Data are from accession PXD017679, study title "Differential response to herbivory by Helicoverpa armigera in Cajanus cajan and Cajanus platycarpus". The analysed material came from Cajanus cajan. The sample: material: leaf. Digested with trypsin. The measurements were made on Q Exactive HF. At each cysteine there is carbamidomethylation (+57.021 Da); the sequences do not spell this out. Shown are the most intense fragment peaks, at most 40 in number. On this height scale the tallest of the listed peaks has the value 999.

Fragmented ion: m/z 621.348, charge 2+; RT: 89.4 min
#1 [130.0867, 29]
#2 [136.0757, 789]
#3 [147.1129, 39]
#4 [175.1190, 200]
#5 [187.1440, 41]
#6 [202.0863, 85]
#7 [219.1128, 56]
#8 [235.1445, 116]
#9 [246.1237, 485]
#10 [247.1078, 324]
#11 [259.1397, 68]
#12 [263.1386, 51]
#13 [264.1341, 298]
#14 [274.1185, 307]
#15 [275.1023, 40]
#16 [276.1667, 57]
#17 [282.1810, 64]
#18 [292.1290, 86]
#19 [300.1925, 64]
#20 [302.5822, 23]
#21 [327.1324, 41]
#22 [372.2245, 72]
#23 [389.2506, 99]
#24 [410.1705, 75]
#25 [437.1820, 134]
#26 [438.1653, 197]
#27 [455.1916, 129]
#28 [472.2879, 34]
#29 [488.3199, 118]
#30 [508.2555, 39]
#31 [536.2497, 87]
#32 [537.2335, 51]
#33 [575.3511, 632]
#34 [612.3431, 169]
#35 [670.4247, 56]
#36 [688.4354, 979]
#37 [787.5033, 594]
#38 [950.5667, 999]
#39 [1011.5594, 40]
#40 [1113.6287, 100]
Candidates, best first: {"QYYVLSVLTR": "99%"}
Calculated mass: 1240.6816 Da
Bonds covered: 9 of 9
Neutral mass: 1240.681 Da
Identified fragments: 175.1190 [y1], 276.1667 [y2], 389.2506 [y3], 488.3199 [y4], 575.3511 [y5], 688.4354 [y6], 787.5033 [y7], 950.5667 [y8], 1113.6287 [y9], 292.1290 [b2], 455.1916 [b3], 259.1397 [y2-NH3], 372.2245 [y3-NH3], 670.4247 [y6-H2O], 274.1185 [b2-H2O], 275.1023 [b2-NH3], 437.1820 [b3-H2O], 438.1653 [b3-NH3], 536.2497 [b4-H2O], 537.2335 [b4-NH3], 264.1341 [a2], 612.3431 [parent-H2O++], 235.1445 [YV-CO internal], 263.1386 [YV internal], 282.1810 [VLS-H2O internal], 300.1925 [VLS internal], 327.1324 [YY internal], 136.0757 [immonium Y]